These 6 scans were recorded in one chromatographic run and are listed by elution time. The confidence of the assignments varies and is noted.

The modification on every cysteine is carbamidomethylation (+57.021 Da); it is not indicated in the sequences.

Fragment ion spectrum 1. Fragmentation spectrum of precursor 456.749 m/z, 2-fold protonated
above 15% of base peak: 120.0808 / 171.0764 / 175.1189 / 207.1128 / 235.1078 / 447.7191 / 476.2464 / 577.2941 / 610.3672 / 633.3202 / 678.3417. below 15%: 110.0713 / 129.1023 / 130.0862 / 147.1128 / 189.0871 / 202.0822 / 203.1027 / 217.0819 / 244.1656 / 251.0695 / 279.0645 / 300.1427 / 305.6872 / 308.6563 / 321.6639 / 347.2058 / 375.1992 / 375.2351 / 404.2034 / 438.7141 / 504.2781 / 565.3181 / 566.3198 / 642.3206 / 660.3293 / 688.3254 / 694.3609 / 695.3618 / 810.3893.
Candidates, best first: {"SNTPLQPR": "good"}
Labelled peaks:
y1+ 175.1189
b2+ 202.0822
y5++ 305.6872
y6-H2O++ 347.2058
y5+ 610.3672

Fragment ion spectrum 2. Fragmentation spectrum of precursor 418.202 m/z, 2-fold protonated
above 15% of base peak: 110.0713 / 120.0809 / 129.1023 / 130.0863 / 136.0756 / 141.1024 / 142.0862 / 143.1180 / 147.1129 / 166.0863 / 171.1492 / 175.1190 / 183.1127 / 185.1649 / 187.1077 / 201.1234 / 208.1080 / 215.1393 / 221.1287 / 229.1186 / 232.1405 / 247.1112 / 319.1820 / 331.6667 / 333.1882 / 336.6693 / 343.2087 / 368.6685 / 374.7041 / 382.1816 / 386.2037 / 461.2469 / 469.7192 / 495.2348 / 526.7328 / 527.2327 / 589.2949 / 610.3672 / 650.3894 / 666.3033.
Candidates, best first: {"VM[Oxidation]LEDGR": "firm"}
Labelled peaks:
y1+ 175.1190
b2-CH4SO+ 183.1127
y2+ 232.1405
b2+ 247.1112
y6-CH4SO++ 336.6693
y6++ 368.6685
parent-CH4SO++ 386.2037
y5+ 589.2949

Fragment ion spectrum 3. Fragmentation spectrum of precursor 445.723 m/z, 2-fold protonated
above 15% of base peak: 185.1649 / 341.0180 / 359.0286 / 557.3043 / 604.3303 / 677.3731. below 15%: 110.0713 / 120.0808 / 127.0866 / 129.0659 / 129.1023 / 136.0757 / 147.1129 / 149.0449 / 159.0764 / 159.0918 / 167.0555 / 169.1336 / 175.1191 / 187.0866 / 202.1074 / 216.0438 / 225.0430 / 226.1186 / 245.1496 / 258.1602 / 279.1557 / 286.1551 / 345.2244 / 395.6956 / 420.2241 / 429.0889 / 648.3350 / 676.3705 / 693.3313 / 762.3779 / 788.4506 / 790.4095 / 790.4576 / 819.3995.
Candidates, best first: {"AGNDISWK": "good"}
Labelled peaks:
b2+ 129.0659
y1-H2O+ 129.1023
y1+ 147.1129
imm W 159.0918
y3+ 420.2241
y5+ 648.3350
y6+ 762.3779
y7+ 819.3995

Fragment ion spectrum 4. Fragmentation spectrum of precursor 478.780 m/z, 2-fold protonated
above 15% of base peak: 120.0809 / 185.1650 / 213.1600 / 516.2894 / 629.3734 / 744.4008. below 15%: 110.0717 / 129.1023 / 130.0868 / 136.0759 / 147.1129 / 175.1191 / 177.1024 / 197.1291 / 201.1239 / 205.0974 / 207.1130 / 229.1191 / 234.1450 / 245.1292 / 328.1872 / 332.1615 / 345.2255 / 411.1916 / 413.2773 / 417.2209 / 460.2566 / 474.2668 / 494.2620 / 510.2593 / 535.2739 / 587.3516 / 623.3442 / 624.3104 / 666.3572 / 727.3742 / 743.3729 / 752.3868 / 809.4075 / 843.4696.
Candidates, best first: {"LVDLVNQR": "firm"}
Labelled peaks:
y1+ 175.1191
a2+ 185.1650
DL-CO internal 201.1239
b2+ 213.1600
DL internal 229.1191
b3+ 328.1872
y3+ 417.2209
y4+ 516.2894
y5+ 629.3734
y6-NH3+ 727.3742
y6+ 744.4008
y7+ 843.4696

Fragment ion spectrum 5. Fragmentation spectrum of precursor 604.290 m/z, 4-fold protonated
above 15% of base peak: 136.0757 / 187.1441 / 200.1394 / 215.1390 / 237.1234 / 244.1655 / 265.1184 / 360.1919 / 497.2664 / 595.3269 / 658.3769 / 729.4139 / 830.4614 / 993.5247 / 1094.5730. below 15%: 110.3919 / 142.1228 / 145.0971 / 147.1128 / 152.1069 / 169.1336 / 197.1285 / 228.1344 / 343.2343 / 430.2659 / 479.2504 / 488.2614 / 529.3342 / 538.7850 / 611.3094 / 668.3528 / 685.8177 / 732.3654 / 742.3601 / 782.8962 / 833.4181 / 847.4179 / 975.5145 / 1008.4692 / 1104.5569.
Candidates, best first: {"NLTASDM[Oxidation]TTELEAFAHRPEHK": "good"}
Labelled peaks:
y1+ 147.1128
a2+ 200.1394
b2+ 228.1344
y10++ 611.3094
y12++ 732.3654
y13++ 782.8962
y14++ 833.4181
Probable second peptide in the scan: LTYTAEVSVPK, 2+, precursor 604.33. Ions: b2+ 215.1390, y2+ 244.1655, y3+ 343.2343, y4+ 430.2659, b4+ 479.2504, y5+ 529.3342, y6+ 658.3769, y7+ 729.4139, y8+ 830.4614, y9+ 993.5247, y10+ 1094.5730

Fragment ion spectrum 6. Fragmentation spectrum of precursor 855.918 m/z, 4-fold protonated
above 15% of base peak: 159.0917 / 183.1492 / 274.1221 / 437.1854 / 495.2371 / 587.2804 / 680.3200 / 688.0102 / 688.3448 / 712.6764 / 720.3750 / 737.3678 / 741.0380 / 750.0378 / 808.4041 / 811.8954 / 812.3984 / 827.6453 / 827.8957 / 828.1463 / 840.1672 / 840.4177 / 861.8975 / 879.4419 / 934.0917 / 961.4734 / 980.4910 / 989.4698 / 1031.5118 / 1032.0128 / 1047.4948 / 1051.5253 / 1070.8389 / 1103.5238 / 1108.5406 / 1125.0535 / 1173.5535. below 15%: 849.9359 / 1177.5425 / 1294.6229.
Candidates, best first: {"IPAGAVLEM[Oxidation]AVGALHHDPEHWPSPETFNPER": "tentative"}
Labelled peaks:
imm W 159.0917
a2+ 183.1492
y8++ 495.2371
y10++ 587.2804
y11++ 680.3200
b20+++ 688.0102
b20+++ isotope 688.3448
b21+++ 750.0378
y30++++ 827.6453
y30++++ isotope 827.8957
y30++++ 2nd isotope 828.1463
b17++ 849.9359
y14++ 861.8975
y8+ 989.4698
b20++ 1031.5118
b20++ isotope 1032.0128
y29+++ 1070.8389
y10+ 1173.5535

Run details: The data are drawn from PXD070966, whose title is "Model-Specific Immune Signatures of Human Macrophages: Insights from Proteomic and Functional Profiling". Sample: Homo sapiens. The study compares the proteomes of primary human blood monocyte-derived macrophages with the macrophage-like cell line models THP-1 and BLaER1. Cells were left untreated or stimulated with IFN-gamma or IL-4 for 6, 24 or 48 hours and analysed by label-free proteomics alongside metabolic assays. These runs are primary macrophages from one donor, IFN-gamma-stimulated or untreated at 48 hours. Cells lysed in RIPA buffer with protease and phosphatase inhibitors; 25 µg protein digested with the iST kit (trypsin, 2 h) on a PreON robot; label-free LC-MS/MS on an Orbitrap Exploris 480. Experimental condition: material: PBMC-derived macrophages; treatment: untreated; time: 48 h; medium: RPMI-1640 with 5% human serum and M-CSF. Enzyme used for proteolysis: trypsin. The instrument was Orbitrap Exploris 480, and the fragmentation method was HCD.